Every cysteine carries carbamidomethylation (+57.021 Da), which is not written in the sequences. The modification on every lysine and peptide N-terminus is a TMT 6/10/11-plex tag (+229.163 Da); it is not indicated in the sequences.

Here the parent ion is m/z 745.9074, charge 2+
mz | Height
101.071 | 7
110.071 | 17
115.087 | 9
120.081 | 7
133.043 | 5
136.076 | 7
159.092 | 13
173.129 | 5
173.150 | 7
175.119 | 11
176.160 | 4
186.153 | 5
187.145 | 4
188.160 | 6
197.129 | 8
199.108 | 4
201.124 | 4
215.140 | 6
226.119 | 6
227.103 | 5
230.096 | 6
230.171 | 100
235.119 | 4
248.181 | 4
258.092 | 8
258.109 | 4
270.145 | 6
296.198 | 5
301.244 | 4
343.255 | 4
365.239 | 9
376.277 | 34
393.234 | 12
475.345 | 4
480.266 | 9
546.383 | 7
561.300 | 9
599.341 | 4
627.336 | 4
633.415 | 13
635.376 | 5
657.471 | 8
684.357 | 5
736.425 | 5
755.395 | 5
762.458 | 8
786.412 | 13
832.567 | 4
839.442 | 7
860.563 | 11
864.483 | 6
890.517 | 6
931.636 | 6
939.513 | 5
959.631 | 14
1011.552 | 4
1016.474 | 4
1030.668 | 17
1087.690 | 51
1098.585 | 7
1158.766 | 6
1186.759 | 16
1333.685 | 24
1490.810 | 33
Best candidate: YSFGATCVK
Confidence: 99%
Molecular formula: C62[13C]8H109N13[15N]2O18S
Calculated mass: 1489.8005 Da
Error: -0.2 ppm
Share of listed intensity explained: 41%
Bonds covered: 8 of 8
Protein's organism: Homo sapiens
Observed mass: 1489.800 Da
Residues the ladder does not order: none
Peak annotations: 230.17 is whole tag, 376.28 is y(1), 1490.81 is precursor, 393.23 is b(1), 365.24 is a(1), 480.27 is b(2), 1098.59 is y(8), 136.08 is imm(Y), 120.08 is imm(F), 864.48 is y(6), 755.40 is b(5), 736.43 is y(4), 684.36 is b(4), 635.38 is y(3), 133.04 is imm(C(cam)), 475.35 is y(2), 1011.55 is y(7), 599.34 is a(3), 627.34 is b(3), 1016.47 is b(7)

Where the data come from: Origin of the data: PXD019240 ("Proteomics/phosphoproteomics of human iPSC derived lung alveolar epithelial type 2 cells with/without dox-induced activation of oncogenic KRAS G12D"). The sample was prepared from Homo sapiens. Sample details: strain: iPSC line with NKX2-1 GFP and SFTPC tdTomato reporters; material: iPSC-derived alveolar epithelial type 2 cells; genotype: doxycycline-inducible KRAS G12D in AAVS1; extract: whole proteome; tmt mix: doxycycline vs vehicle. enzyme=trypsin. The measurements were made on Q Exactive HF-X. Fragment peaks have been charge-reduced to 1+ wherever their charge could be determined.